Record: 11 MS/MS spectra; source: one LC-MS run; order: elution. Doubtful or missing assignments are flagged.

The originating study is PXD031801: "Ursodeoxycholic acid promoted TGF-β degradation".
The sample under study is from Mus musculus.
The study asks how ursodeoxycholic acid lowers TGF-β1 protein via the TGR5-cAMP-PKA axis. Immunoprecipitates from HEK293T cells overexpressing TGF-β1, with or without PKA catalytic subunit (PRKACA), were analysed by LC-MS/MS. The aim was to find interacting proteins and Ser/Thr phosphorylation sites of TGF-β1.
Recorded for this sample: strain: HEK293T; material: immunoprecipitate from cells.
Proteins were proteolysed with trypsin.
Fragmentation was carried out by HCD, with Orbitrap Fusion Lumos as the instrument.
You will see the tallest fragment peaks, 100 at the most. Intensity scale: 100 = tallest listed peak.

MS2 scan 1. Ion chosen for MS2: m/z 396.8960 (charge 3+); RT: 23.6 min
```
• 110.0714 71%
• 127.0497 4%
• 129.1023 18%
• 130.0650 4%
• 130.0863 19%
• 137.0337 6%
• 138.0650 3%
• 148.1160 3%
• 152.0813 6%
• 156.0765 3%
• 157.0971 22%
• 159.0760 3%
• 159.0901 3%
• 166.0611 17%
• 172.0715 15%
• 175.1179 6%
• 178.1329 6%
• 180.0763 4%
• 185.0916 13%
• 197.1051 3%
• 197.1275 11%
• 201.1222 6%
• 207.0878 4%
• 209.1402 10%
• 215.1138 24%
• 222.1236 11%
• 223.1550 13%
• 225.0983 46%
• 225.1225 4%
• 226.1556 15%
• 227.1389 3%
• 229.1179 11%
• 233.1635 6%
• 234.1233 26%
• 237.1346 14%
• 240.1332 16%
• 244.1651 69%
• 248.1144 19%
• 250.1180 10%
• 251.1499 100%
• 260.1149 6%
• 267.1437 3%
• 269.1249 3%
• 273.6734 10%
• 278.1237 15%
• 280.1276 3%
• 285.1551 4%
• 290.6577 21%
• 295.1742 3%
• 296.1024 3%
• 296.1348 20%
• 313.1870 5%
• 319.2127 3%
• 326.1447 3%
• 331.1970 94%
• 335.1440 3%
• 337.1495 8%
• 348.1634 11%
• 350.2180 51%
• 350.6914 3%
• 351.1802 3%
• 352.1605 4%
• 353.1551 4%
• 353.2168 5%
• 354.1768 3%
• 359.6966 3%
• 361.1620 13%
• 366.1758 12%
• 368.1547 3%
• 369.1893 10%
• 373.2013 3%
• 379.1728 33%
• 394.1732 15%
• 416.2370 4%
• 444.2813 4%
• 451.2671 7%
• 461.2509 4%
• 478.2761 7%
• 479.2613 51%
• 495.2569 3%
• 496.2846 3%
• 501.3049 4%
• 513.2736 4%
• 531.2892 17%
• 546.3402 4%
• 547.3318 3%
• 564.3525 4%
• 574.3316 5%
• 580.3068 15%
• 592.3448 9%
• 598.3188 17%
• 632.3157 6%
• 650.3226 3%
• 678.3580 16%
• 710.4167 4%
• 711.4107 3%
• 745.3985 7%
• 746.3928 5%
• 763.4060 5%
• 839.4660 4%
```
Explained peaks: no ion series assigned
Top candidate: unidentified

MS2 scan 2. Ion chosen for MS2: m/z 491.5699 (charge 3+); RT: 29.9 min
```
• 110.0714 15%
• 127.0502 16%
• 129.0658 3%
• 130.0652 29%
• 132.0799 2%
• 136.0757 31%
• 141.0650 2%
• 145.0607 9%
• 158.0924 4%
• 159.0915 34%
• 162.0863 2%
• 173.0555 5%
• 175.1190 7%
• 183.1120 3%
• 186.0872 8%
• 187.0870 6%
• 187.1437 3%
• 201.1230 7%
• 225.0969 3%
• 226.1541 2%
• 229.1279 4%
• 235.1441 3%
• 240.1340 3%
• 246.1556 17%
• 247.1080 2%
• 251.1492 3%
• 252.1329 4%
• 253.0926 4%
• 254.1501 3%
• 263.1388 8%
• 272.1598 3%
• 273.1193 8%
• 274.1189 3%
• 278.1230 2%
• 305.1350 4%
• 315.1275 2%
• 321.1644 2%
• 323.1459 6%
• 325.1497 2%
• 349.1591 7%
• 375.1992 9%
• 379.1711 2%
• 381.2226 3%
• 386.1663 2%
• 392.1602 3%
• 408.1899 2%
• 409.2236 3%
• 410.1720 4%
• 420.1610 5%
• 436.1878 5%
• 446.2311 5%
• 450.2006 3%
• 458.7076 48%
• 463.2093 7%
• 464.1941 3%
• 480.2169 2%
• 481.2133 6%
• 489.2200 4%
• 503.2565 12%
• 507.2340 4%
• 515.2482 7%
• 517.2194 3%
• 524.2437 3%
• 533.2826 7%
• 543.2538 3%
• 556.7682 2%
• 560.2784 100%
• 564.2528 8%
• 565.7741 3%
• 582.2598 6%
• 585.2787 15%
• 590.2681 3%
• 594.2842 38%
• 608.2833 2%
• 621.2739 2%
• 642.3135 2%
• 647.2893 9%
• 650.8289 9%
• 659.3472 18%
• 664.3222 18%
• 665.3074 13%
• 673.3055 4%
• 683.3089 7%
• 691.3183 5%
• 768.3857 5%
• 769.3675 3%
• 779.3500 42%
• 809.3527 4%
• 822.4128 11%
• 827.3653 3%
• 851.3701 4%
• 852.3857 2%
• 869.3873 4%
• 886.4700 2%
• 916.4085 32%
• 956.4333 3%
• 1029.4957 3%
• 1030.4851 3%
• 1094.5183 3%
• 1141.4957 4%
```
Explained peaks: 110.0714 imm. H, 145.0607 a2, 173.0555 b2, 254.1501 internal LGT-18, 263.1388 y2, 272.1598 internal LGT, 325.1497 b4-18, 458.7076 y7^2, 515.2482 y8^2, 517.2194 internal DMNR, 533.2826 y4, 556.7682 y9-18^2, 565.7741 y9^2, 585.2787 y10-18^2, 594.2842 y10^2, 642.3135 y11-17^2, 650.8289 y11^2, 664.3222 y5, 779.3500 y6, 916.4085 y7, 1029.4957 y8
Top candidate: GDLGTIHDMNRPF (prob. 0.99)

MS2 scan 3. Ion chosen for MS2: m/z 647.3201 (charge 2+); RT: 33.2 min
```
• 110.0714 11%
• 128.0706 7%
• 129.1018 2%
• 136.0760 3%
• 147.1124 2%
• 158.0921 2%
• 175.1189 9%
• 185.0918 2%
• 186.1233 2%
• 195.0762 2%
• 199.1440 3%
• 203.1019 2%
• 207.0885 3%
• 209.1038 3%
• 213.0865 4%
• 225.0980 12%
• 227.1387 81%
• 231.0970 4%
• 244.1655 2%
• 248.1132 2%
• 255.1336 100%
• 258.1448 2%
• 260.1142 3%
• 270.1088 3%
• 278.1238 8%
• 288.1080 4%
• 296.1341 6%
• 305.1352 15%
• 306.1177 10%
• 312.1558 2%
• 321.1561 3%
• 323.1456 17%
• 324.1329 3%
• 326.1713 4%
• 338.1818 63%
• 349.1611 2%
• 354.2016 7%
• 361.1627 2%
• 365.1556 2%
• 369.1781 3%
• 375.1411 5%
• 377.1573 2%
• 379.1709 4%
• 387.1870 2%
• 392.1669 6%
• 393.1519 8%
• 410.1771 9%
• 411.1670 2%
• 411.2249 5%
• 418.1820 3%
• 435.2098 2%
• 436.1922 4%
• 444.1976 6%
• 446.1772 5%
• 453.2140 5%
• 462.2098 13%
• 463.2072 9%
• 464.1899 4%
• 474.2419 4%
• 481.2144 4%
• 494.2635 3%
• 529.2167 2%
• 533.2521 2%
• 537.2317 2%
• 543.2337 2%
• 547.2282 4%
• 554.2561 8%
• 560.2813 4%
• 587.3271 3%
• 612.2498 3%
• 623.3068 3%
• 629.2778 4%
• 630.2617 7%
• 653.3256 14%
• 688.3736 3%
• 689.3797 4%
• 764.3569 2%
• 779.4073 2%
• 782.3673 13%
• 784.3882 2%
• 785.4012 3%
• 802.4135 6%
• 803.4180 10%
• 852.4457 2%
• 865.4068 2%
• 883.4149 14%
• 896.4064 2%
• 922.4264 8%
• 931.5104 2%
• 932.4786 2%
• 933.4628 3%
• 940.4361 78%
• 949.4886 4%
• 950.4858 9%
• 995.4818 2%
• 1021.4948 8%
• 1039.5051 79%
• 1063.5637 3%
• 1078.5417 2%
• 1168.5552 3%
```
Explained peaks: 136.0760 imm. Y, 158.0921 y1-17, 175.1189 y1, 203.1019 internal TE-28, 213.0865 internal TE-18, 227.1387 a2, 231.0970 internal TE, 255.1336 b2, 258.1448 internal VGT, 321.1561 y2-17, 338.1818 y2, 354.2016 b3, 387.1870 internal EVGT, 411.2249 b4, 453.2140 y3, 462.2098 y8-17^2, 494.2635 b5-18, 537.2317 y4-17, 554.2561 y4, 623.3068 b6-18, 653.3256 y5, 764.3569 y6-18, 782.3673 y6, 865.4068 y7-18, 883.4149 y7, 922.4264 y8-18, 940.4361 y8, 1021.4948 y9-18, 1039.5051 y9, 1168.5552 y10
Top candidate: [Delta:H(2)C(2)]-VEVGTEVTDYR (prob. 0.85)

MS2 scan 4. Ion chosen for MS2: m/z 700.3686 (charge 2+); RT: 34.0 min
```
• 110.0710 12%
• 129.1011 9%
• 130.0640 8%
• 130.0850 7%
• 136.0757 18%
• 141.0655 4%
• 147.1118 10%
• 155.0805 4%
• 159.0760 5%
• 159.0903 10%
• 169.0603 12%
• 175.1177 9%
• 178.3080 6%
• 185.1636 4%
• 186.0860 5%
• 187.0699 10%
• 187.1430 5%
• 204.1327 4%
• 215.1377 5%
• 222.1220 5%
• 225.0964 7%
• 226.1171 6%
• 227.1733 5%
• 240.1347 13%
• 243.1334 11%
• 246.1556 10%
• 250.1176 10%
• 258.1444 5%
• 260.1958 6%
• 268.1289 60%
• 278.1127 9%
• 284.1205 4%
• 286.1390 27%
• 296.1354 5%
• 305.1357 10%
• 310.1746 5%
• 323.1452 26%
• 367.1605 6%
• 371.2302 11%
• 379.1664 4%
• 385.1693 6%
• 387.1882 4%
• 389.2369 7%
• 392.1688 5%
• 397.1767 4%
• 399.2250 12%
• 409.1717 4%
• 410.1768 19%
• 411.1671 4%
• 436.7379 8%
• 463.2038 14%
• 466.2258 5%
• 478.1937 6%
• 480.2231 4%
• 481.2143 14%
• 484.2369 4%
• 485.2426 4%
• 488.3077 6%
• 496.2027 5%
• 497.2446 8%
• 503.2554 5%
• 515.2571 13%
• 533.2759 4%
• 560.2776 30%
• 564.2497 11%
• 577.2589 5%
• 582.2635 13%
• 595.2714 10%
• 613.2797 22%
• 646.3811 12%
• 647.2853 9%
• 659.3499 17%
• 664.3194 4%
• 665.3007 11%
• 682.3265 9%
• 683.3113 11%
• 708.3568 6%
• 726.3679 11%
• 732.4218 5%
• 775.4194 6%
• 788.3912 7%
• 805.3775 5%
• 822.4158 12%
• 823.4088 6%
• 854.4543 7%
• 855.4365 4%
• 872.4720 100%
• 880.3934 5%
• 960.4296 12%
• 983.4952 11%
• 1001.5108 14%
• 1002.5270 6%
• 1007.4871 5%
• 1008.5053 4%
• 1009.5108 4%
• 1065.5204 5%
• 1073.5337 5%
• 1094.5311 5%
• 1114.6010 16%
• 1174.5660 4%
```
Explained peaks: 129.1011 y1-18, 130.0850 y1-17, 147.1118 y1, 159.0760 a2, 169.0603 b2-18, 187.0699 b2, 258.1444 a3, 260.1958 y2, 268.1289 b3-18, 286.1390 b3, 371.2302 y3-18, 385.1693 internal PEGT, 387.1882 internal EGTV, 389.2369 y3, 399.2250 b4, 436.7379 y8^2, 484.2369 internal PEGTV, 488.3077 y4, 613.2797 internal PEGTVE, 646.3811 y6, 775.4194 y7, 854.4543 y8-18, 855.4365 y8-17, 872.4720 y8, 983.4952 y9-18, 1001.5108 y9, 1114.6010 y10
Top candidate: [Acetyl]-GSVLEPEGTVEIK (prob. 0.85)

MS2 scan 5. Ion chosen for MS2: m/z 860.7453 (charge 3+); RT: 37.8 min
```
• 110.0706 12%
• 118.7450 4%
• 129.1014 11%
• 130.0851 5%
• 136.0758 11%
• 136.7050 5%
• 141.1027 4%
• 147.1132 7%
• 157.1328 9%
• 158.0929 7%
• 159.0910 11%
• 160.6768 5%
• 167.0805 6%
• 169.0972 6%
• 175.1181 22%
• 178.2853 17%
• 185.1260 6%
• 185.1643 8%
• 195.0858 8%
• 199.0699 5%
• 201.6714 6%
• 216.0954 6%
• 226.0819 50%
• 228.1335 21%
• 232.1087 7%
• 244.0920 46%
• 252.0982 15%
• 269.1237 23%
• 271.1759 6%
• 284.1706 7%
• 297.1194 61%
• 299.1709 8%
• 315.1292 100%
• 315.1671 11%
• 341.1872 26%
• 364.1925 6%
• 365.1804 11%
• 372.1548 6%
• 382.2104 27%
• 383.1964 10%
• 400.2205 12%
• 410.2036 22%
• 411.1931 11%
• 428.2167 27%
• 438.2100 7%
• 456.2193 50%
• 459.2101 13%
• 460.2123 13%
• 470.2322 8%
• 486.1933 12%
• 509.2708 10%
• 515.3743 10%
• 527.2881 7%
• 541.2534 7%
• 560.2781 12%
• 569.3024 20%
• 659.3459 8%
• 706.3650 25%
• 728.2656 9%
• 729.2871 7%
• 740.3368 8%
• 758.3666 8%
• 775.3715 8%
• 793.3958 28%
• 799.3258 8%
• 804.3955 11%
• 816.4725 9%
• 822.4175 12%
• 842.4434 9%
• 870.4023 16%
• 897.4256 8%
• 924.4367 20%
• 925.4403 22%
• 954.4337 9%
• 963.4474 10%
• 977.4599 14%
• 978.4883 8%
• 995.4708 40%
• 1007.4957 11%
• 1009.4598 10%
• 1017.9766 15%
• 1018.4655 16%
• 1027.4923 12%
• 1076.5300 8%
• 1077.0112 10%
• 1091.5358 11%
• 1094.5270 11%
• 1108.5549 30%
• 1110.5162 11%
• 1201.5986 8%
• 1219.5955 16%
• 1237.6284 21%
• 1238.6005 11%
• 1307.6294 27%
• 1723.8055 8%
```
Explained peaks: no ion series assigned
Top candidate: unidentified

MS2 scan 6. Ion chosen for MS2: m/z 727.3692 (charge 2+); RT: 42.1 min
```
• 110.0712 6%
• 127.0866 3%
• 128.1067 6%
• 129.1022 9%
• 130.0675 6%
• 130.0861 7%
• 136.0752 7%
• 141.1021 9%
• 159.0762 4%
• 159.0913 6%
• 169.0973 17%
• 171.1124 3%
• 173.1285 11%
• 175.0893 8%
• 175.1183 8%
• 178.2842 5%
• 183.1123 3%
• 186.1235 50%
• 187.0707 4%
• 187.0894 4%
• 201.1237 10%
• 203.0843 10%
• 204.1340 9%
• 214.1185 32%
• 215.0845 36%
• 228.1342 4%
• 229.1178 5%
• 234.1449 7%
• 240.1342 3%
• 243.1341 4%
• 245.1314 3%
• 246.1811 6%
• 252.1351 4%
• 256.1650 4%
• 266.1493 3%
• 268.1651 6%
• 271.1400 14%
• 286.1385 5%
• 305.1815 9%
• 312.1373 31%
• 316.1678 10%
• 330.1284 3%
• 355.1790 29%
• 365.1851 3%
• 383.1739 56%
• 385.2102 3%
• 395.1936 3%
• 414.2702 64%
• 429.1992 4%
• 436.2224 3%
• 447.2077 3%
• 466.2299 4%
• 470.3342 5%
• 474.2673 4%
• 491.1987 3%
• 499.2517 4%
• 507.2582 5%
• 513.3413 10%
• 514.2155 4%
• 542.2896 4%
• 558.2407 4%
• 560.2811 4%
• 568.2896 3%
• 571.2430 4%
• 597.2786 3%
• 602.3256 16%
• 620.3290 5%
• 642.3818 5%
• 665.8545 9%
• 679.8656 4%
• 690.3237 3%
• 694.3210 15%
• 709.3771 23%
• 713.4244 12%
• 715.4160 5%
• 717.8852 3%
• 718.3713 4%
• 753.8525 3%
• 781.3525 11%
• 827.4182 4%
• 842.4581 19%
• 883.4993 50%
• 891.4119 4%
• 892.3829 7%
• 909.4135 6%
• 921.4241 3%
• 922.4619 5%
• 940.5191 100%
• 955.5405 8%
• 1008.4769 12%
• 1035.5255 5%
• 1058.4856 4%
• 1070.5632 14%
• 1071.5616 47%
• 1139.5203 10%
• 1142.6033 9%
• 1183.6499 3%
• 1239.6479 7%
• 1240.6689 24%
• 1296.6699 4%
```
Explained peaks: 130.0675 a1, 175.1183 y1, 187.0894 a2, 215.0845 b2, 312.1373 b3, 355.1790 a4, 383.1739 b4, 385.2102 y8-17^2, 474.2673 y4, 514.2155 b5, 571.2430 b6, 602.3256 y6, 620.3290 y13^2, 715.4160 y7, 883.4993 y9, 891.4119 b10-18, 940.5191 y10, 1071.5616 y11, 1142.6033 y12, 1239.6479 y13, 1296.6699 y14
Top candidate: [Delta:H(2)C(2)]-MGPAMGPALGAGIER (prob. 0.90)

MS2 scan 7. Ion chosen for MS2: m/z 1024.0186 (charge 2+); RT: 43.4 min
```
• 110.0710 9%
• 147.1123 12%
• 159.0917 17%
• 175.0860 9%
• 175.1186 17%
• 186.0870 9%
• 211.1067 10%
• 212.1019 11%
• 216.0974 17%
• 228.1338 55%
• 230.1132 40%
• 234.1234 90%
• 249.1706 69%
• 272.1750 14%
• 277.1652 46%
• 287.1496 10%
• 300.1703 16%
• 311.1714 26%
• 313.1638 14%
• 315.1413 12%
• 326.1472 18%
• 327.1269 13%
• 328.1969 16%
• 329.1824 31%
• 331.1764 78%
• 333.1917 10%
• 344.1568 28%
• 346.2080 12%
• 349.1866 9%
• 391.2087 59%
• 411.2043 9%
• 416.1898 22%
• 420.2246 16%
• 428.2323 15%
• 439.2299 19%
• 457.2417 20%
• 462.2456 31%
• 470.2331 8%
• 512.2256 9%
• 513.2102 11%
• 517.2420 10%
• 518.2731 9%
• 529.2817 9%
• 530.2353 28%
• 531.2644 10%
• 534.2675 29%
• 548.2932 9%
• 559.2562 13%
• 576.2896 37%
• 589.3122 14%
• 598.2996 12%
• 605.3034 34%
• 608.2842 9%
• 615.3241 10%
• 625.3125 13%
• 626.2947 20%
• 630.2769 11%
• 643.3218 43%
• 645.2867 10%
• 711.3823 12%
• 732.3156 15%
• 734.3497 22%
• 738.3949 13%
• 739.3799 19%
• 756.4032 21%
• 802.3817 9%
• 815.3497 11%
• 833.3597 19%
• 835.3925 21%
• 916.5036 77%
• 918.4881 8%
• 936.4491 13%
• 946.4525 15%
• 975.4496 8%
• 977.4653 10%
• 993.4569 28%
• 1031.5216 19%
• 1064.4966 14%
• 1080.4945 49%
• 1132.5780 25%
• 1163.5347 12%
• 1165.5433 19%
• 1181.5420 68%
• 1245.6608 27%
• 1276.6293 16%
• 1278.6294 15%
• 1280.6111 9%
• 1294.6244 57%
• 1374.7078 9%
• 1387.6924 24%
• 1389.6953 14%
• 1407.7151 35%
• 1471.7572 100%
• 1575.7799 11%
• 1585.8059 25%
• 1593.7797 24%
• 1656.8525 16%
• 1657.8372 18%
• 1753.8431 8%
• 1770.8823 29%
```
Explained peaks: 110.0710 imm. H, 175.1186 y1, 249.1706 a2, 277.1652 b2, 391.2087 b3, 462.2456 b4, 548.2932 a5, 559.2562 b5-17, 576.2896 b5, 802.3817 b7, 916.5036 y8, 1031.5216 y9, 1132.5780 y10, 1245.6608 y11, 1374.7078 y12, 1471.7572 y13, 1585.8059 y14, 1753.8431 y16-17, 1770.8823 y16
Top candidate: [Delta:H(2)C(2)]-IHNANPELTDGQIQAMLR (prob. 0.90)

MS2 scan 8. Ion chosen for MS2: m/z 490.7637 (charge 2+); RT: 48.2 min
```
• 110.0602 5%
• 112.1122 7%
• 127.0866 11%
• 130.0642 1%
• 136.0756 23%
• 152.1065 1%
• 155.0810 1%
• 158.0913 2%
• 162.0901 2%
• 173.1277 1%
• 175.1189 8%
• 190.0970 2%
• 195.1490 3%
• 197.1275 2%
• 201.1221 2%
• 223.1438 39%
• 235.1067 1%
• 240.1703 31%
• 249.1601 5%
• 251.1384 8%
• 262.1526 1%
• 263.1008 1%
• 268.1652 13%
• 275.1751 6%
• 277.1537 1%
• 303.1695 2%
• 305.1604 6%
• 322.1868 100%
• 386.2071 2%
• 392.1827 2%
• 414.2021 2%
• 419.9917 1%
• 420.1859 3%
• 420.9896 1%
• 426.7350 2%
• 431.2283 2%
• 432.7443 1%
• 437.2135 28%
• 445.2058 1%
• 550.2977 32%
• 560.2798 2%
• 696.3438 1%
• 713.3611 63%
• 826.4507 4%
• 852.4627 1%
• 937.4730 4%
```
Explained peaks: 127.0866 a1, 136.0756 imm. Y, 155.0810 b1, 158.0913 y1-17, 175.1189 y1, 235.1067 internal DF-28, 240.1703 a2, 249.1601 internal LY-28, 251.1384 b2-17, 263.1008 internal DF, 268.1652 b2, 277.1537 internal LY, 305.1604 y2-17, 322.1868 y2, 392.1827 internal YID, 414.2021 b3-17, 420.1859 y3-17, 431.2283 b3, 437.2135 y3, 550.2977 y4, 713.3611 y5, 826.4507 y6
Top candidate: [Delta:H(2)C(2)]-QLYIDFR (prob. 0.85)

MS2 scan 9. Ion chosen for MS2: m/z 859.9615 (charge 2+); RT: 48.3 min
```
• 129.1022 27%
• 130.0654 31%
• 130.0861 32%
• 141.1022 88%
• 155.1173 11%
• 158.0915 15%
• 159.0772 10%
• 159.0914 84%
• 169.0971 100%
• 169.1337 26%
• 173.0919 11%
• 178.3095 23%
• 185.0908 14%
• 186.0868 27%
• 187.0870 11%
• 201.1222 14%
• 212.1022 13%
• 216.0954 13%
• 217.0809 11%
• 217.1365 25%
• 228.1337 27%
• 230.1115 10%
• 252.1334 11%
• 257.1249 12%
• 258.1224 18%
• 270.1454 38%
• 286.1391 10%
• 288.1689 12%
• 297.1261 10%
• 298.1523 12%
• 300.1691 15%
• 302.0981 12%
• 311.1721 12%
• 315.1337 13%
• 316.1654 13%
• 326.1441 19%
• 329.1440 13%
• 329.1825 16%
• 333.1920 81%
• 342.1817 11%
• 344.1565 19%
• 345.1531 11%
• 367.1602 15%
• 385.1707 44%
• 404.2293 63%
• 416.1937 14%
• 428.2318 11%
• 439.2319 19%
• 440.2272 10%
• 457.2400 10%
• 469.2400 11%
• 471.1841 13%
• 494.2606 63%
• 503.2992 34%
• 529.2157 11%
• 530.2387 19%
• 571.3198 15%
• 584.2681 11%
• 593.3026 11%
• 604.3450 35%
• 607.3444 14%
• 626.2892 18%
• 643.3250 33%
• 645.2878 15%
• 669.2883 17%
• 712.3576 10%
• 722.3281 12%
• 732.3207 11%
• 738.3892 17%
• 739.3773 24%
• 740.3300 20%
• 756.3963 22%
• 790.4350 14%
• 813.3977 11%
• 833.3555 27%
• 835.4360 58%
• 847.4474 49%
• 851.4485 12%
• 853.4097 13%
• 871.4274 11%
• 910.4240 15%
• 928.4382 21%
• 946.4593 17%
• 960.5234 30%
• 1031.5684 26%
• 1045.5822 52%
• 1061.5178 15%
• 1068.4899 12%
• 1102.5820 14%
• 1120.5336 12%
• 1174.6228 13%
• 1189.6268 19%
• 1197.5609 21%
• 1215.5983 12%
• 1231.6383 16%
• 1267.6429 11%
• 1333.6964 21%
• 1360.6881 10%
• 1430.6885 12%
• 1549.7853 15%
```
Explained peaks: no ion series assigned
Top candidate: not identified

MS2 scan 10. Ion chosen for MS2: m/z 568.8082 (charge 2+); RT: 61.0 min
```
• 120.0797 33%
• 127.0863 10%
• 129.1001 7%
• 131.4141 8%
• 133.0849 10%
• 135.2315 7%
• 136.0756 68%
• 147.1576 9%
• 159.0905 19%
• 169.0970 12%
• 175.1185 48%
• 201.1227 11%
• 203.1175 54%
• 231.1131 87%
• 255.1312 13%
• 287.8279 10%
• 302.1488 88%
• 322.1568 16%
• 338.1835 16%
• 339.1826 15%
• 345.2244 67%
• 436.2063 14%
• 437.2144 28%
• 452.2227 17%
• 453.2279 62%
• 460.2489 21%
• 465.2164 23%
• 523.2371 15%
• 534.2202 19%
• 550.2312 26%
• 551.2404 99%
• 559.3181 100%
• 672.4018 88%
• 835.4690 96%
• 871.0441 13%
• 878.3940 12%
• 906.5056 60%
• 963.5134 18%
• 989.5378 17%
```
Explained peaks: 120.0797 imm. F, 136.0756 imm. Y, 175.1185 y1, 203.1175 a2, 231.1131 b2, 302.1488 b3, 345.2244 y3, 437.2144 a4, 460.2489 y4, 465.2164 b4, 559.3181 y5, 672.4018 y6, 835.4690 y7, 906.5056 y8, 963.5134 y9
Top candidate: [Delta:H(2)C(2)]-FGAYIVDGLR (prob. 0.85)

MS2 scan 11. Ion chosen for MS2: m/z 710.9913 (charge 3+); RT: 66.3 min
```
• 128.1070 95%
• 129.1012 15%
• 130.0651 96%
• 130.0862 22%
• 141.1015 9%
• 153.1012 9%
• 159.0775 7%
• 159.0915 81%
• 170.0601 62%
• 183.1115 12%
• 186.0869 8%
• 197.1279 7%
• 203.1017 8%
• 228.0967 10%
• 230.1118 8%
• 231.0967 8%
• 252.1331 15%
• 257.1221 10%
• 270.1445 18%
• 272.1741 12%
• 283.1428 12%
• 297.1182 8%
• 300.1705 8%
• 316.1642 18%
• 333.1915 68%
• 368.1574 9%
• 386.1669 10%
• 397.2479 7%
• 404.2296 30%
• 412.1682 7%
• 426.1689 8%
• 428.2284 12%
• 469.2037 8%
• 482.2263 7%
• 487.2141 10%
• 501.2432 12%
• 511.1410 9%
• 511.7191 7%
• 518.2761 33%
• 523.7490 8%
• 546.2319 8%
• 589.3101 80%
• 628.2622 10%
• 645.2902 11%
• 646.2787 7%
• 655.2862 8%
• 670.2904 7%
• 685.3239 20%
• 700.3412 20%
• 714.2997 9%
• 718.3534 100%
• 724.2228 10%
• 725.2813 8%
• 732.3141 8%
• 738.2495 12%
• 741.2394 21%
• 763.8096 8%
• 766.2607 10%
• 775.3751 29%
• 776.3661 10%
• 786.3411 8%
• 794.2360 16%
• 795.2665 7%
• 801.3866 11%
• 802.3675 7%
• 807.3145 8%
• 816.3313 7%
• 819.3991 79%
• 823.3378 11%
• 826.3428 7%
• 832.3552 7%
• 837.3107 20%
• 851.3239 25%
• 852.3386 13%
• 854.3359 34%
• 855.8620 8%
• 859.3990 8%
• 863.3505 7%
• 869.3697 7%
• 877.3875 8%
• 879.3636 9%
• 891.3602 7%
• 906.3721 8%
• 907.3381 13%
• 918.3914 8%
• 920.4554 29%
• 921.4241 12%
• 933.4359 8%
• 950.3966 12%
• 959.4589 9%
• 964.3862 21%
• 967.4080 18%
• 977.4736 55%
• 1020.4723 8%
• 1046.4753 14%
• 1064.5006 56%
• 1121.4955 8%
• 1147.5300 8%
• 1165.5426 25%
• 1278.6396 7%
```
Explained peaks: 129.1012 y1-18, 130.0862 y1-17, 153.1012 b2-18, 159.0915 imm. W, 628.2622 y10-17^2, 921.4241 y8-18
Top candidate: LGAGQFGEVWM[Oxidation]GYYNGHTK (prob. 0.35)